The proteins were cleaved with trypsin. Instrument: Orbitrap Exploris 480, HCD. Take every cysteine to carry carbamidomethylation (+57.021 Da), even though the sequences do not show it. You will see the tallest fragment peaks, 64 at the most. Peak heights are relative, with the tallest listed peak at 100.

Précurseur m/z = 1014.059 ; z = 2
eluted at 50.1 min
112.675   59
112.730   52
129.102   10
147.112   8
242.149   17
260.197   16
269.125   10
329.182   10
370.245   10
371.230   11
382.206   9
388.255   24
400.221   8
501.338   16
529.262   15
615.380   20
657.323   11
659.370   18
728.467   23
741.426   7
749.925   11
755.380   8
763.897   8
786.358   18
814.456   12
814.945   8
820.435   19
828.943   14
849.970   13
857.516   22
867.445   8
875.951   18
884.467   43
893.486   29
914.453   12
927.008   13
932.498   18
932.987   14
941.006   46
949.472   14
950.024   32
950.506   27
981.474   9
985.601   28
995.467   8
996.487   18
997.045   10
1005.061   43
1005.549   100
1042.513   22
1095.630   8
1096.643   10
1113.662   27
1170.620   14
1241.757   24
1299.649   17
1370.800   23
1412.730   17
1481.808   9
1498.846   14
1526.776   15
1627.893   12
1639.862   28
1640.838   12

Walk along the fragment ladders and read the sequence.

The precursor at m/z 1014.059, charge 2+, has a neutral mass of 2026.103 Da.

y ions: C-terminus first, starting mass water plus a proton (19.018):
y1 147.112: +128.094 = K
y2 260.197: +113.085 = L/I
y3 388.255: +128.058 = Q
y4 501.338: +113.083 = L/I
y5 615.380: +114.042 = N
y6 728.467: +113.087 = L/I
y7 857.516: +129.049 = E
y8 985.601: +128.085 = K
y9 1113.662: +128.061 = Q
y10 1241.757: +128.095 = K
y11 1370.800: +129.043 = E
y12 1498.846: +128.046 = Q
y13 1627.893: +129.047 = E
The gap from the last y ion to the whole peptide (MH+) is 399.22, which corresponds to an unresolved gap

Series: b; read from: N-terminus; start: a proton (1.007):
b(n) 242.149: +241.142 = possibly L/I + Q
b(n) 329.182: +87.033 = S
b(n) 400.221: +71.039 = A
b(n) 529.262: +129.041 = E
b(n) 657.323: +128.061 = Q
b(n) 786.358: +129.035 = E
b(n) 914.453: +128.095 = K
b(n) 1042.513: +128.060 = Q
b(n) 1170.620: +128.107 = K
b(n) 1299.649: +129.029 = E
b(n) 1412.730: +113.081 = L/I
b(n) 1526.776: +114.046 = N
b(n) 1639.862: +113.086 = L/I
MH+ less water exceeds the last b ion by 369.24, corresponding to an unresolved gap

The steps fix <241.142>SAEQEKQKELNLQLK, where a mass stands for residues that they leave open. L is written for L/I.

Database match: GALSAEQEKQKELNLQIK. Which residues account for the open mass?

- GAL: calculated 241.143, observed 241.142
Its calculated mass is 2026.106 Da, and the precursor gives 2026.103.

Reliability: 99%
Peak annotations: y1-H2O (129.102), y1 (147.112), b3 (242.149), y2 (260.197), b4 (329.182), y3-H2O (370.245), y3-NH3 (371.230), b5-H2O (382.206), y3 (388.255), b5 (400.221), y4 (501.338), b6 (529.262), y5 (615.380), b7 (657.323), y6 (728.467), y12-NH3++ (741.426), y12++ (749.925), b14-NH3++ (755.380), b14++ (763.897), b8 (786.358), y13++ (814.456), b15++ (820.435), y14++ (849.970), y7 (857.516), b16-NH3++ (875.951), b16++ (884.467), y15++ (893.486), b9 (914.453), b17-NH3++ (932.498), b17++ (941.006), y16++ (950.024), y8 (985.601), precursor-H2O++ (1005.061), precursor-NH3++ (1005.549), b10 (1042.513), y9-NH3 (1096.643), y9 (1113.662), b11 (1170.620), y10 (1241.757), b12 (1299.649), y11 (1370.800), b13 (1412.730), y12 (1498.846), b14 (1526.776), y13 (1627.893), b15 (1639.862)